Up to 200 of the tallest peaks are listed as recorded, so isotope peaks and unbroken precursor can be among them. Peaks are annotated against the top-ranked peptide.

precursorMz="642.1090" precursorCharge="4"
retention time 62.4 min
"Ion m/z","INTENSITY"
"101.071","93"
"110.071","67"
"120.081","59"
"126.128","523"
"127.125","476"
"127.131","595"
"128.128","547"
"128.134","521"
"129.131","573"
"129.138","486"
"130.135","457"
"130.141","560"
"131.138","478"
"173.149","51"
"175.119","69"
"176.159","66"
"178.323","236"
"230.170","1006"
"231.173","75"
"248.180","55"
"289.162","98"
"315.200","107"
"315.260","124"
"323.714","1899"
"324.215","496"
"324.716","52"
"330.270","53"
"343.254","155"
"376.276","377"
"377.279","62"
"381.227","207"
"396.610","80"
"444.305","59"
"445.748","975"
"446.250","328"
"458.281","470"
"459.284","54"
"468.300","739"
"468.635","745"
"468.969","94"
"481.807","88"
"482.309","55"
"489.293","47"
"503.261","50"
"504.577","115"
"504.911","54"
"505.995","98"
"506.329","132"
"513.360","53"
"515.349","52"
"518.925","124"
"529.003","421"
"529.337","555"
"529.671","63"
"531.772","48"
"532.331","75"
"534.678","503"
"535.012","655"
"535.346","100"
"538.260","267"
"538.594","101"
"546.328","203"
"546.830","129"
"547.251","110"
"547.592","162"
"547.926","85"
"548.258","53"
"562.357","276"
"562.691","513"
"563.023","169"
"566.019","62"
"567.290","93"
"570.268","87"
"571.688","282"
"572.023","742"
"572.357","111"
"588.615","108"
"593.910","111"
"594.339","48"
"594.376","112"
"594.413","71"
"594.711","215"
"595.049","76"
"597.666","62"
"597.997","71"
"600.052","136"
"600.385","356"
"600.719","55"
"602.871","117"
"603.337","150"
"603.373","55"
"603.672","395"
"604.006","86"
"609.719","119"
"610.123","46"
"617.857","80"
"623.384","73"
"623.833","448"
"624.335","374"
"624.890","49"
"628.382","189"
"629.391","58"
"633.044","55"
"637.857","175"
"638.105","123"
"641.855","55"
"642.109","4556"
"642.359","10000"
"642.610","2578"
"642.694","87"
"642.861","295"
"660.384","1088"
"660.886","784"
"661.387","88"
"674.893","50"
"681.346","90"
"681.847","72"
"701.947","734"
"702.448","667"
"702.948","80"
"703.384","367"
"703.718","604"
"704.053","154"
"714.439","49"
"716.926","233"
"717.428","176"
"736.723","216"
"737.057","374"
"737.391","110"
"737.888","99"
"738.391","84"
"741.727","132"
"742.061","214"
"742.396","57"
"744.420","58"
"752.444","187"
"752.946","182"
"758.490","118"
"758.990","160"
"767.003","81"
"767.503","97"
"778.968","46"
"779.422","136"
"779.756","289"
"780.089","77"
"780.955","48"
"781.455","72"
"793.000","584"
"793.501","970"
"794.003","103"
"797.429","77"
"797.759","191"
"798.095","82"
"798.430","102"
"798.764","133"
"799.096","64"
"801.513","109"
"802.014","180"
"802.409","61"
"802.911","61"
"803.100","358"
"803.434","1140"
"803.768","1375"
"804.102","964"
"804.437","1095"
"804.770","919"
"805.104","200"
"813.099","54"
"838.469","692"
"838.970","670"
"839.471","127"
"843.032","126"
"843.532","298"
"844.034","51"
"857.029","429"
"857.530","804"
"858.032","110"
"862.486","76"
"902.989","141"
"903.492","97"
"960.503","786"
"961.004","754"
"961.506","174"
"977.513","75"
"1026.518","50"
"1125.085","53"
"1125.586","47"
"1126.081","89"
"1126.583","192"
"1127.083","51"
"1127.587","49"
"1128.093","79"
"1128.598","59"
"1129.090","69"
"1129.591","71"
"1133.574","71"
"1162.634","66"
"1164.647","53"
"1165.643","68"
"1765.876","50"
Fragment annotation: 376.276 y_1 +K[+229.1629], 323.714 y_3^2 +NR, 381.227 y_4^2 +D, 445.748 y_5^2 +E, 503.261 y_6^2 +D, 531.772 y_7^2 +G, 1133.574 y_8 +A, 567.290 y_8^2, 623.833 y_9^2 +I, 681.346 y_10^2 +D, 802.409 y_12^2 +EL, 703.384 y_14^3 +FK[+229.1629], 741.727 y_15^3 +D, 343.254 b_1 +[+229.1629]-I, 458.281 b_2 +D, 481.807 b_4^2 +FK[+229.1629], 546.328 b_5^2 +E, 602.871 b_6^2 +L, 660.384 b_7^2 +D, 716.926 b_8^2 +I, 752.444 b_9^2 +A, 780.955 b_10^2 +G, 838.469 b_11^2 +D, 902.989 b_12^2 +E, 960.503 b_13^2 +D, 515.349 y_2-17, 315.200 y_3-17^2, 744.420 y_4-17, 315.260 a_1, 637.857 precursor-17^4, 642.109 precursor^4, 120.081 imm. F, 230.170 cleaved tag, 126.128 reporter ion, 127.125 reporter ion, 127.131 reporter ion, 128.128 reporter ion, 128.134 reporter ion, 129.131 reporter ion, 129.138 reporter ion, 130.135 reporter ion, 130.141 reporter ion, 131.138 reporter ion, 231.173 cleaved tag 13C, 324.215 y_3^2 13C, 324.716 y_3^2 13C2, 377.279 y_1 13C, 446.250 y_5^2 13C, 459.284 b_2 13C, 482.309 b_4^2 13C, 546.830 b_5^2 13C, 603.373 b_6^2 13C, 624.335 y_9^2 13C, 638.105 precursor-17^4 13C, 642.359 precursor^4 13C, 642.610 precursor^4 13C2, 642.861 precursor^4 13C3, 660.886 b_7^2 13C, 661.387 b_7^2 13C2, 681.847 y_10^2 13C, 703.718 y_14^3 13C, 704.053 y_14^3 13C2, 717.428 b_8^2 13C, 742.061 y_15^3 13C, 742.396 y_15^3 13C2, 752.946 b_9^2 13C, 781.455 b_10^2 13C, 802.911 y_12^2 13C, 838.970 b_11^2 13C, 839.471 b_11^2 13C2, 903.492 b_12^2 13C, 961.004 b_13^2 13C, 961.506 b_13^2 13C2
Best hit: [+229.1629]-IDFK[+229.1629]ELDIAGDEDNRK[+229.1629]
Confidence: 99%
Modified residues: a TMT 6/10/11-plex tag on the N-terminus, a TMT 6/10/11-plex tag on K4 and a TMT 6/10/11-plex tag on K16 | Calculated mass: 2564.4055 Da | Share of listed intensity explained: 60% | Source protein: SH3 domain-binding glutamic acid-rich protein (Sh3bgr, Q9WUZ7) | Species: Mus musculus | Precursor neutral mass: 2564.407 Da

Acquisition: Taxon: Mus musculus. The sample: strain: C57BL/6J; material: quadriceps muscle; extract: TiO2 phosphopeptide enrichment (acetyl-lysine flow-through); sex: female; mixed groups: young, aged, aged + Corylin, pooled reference. Proteins were subjected to digestion with trypsin. Spectra from Orbitrap Fusion Lumos.